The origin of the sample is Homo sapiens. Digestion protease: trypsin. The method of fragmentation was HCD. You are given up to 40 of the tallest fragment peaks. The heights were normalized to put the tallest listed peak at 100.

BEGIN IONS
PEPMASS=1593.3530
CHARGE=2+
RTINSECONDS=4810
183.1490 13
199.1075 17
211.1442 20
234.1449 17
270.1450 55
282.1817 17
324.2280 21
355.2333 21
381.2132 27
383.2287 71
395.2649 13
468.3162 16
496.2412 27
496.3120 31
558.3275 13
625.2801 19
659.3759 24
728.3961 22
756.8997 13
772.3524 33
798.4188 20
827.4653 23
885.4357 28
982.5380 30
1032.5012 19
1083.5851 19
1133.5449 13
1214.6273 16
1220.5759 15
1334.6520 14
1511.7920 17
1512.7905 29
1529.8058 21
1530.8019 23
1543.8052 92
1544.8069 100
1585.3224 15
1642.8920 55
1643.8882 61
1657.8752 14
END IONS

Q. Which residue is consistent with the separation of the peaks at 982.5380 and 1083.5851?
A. Gap of 101.0471 observed, consistent with residue mass 101.0477 for threonine (T).

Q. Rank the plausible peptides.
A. TPAIIYSVHTMTTLIPILSTFLFEDFSK
Reliability: secure
Runners-up: none

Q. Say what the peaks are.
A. 183.15 [int. IP-CO], 199.11 [b2], 211.14 [int. IP], 234.14 [y2], 270.15 [b3], 282.18 [int. PAI], 324.23 [int. LIP], 355.23 [a4], 381.21 [y3], 383.23 [b4], 395.26 [int. PAII], 468.32 [a5], 496.24 [y4], 496.31 [b5], 558.33 [int. PAIIY], 625.28 [y5], 659.38 [b6], 728.40 [b7-H2O], 772.35 [y6], 827.47 [b8-H2O], 885.44 [y7], 982.54 [b9], 1032.50 [y8], 1083.59 [b10], 1133.54 [y9], 1214.63 [b11], 1220.58 [y10], 1511.79 [b14-H2O], 1512.79 [b14-H2O iso1], 1529.81 [b14], 1530.80 [b14 iso1], 1543.81 [y13], 1544.81 [y13 iso1], 1642.89 [b15], 1643.89 [b15 iso1]

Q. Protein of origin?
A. Sigma intracellular receptor 2 (TMEM97, Q5BJF2), residues 98 to 125.

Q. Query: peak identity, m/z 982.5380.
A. The ion observed at m/z 982.5380 is b9. It represents the first 9 residues (TPAIIYSVH), charge 1+.

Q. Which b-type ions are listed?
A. b2, b3, b4, b5, b6, b9, b10, b11, b14 and b15.